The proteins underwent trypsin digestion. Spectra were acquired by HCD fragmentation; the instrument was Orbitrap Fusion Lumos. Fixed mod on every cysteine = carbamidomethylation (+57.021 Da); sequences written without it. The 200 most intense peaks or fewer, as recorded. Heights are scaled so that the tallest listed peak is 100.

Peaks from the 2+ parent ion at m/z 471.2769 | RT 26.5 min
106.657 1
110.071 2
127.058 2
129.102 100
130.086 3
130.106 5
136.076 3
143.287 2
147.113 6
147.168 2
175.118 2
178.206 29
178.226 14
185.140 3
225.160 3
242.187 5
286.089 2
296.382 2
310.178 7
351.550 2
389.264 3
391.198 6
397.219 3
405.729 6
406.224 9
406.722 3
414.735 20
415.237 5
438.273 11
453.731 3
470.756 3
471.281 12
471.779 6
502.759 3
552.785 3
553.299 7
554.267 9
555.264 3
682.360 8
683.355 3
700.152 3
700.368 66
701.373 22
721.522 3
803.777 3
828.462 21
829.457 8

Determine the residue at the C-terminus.
K, lysine.

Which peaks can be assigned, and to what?
129.102: y1-H2O, 130.086: y1-NH3, 130.106: y1-H2O M+1, 136.076: imm Y, 147.113: y1, 225.160: b2-NH3, 242.187: b2, 310.178: y2, 391.198: internal-KFD, 405.729: y6-H2O++, 406.224: y6-NH3++, 406.722: y6-NH3++ M+1, 414.735: y6++, 415.237: y6++ M+1, 438.273: y3, 471.281: prec++, 471.779: prec++ M+1, 553.299: y4, 554.267: internal-FDKY, 682.360: y5-H2O, 700.368: y5, 701.373: y5 M+1, 828.462: y6

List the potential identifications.
* IKFDKYK (firm)

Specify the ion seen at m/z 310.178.
The ion at m/z 310.178 is y2, corresponding to the last 2 residues (YK), charge 1+.